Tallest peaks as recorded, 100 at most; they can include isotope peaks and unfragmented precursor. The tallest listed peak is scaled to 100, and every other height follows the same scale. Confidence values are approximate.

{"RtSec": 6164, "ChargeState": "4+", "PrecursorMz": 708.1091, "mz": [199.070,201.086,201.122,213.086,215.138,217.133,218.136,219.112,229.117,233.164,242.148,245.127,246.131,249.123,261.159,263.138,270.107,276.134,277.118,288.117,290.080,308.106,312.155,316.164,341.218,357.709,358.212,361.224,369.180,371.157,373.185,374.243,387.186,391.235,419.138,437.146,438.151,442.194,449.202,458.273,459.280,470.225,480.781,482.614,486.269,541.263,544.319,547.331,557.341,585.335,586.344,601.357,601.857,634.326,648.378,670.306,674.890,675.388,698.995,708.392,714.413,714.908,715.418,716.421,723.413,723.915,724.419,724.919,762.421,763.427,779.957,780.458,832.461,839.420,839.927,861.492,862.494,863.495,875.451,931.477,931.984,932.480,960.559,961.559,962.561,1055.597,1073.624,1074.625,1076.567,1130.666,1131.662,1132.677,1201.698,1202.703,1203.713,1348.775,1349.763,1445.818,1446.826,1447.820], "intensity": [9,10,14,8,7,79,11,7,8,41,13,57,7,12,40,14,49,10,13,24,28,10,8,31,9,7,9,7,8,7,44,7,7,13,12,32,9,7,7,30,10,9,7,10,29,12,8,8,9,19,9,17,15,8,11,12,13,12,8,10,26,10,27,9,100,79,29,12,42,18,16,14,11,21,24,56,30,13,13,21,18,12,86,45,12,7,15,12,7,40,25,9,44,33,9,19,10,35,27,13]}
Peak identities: 201.086 internal-AE, 201.122 internal-VT, 217.133 internal-PF-CO, 218.136 internal-PF-CO isotope, 219.112 internal-FA, 229.117 internal-EV, 233.164 internal-FL-CO, 242.148 internal-AGI, 245.127 internal-PF, 246.131 internal-PF isotope, 249.123 internal-EF-CO, 261.159 internal-FL, 270.107 b3-H2O, 276.134 internal-FAG, 277.118 internal-EF, 288.117 b3, 290.080 internal-C(+57.02)E, 308.106 internal-FC(+57.02), 316.164 internal-PFA, 341.218 internal-AGIV, 358.212 internal-FLP, 369.180 b4-H2O, 373.185 internal-PFAG, 387.186 b4, 391.235 y3, 419.138 internal-EFC(+57.02)-H2O, 437.146 internal-EFC(+57.02), 438.151 internal-EFC(+57.02) isotope, 449.202 internal-TAEF, 470.225 b5-H2O, 480.781 y8(2+), 482.614 y13(3+), 486.269 internal-PFAGI, 541.263 b6-H2O, 547.331 y4, 585.335 internal-PFAGIV, 586.344 internal-PFAGIV isotope, 601.357 y11(2+), 601.857 y11(2+) isotope, 648.378 y5, 670.306 b7-H2O, 674.890 y12(2+), 675.388 y12(2+) isotope, 714.413 y13-H2O(2+), 723.413 y13(2+), 723.915 y13(2+) isotope, 724.419 y13(2+) 2nd isotope, 724.919 y13(2+) 3rd isotope, 762.421 y6, 763.427 y6 isotope, 779.957 y14(2+), 780.458 y14(2+) isotope, 861.492 y7, 862.494 y7 isotope, 863.495 y7 2nd isotope, 960.559 y8, 961.559 y8 isotope, 962.561 y8 2nd isotope, 1073.624 y9, 1074.625 y9 isotope, 1130.666 y10, 1131.662 y10 isotope, 1201.698 y11, 1202.703 y11 isotope, 1203.713 y11 2nd isotope, 1348.775 y12, 1445.818 y13, 1446.826 y13 isotope, 1447.820 y13 2nd isotope
Matches: {"GTEVTAEFC(+57.02)EFLPFAGIVVNTRPFK": "very high"}
Modifications: carbamidomethylation on C9 | Elemental formula: C131H197N31O37S | Calculated monoisotopic mass: 2828.4207 Da | Matched intensity: 82% | Cleavages seen: 14 of 24 | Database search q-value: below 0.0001 | Protein match: Rhamnogalacturonan lyase domain-containing protein (NITMOv2_3655, A0A0K2GHF5) | Residues: 104-128 | Observed mass: 2828.407 Da

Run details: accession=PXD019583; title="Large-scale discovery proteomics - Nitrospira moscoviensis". The sample analysed here came from Nitrospira moscoviensis. Recorded for this sample: run type: fraction series; strain: M-1; genome: NZ_CP011801.1; material: cells; medium: NOB mineral salts medium with nitrite; setting: membrane bioreactor, steady state; extract: soluble protein fraction, high pH reversed-phase fractionated; fraction: high pH fraction 8. Proteolysis: trypsin. Measurements were performed with Q Exactive as the instrument.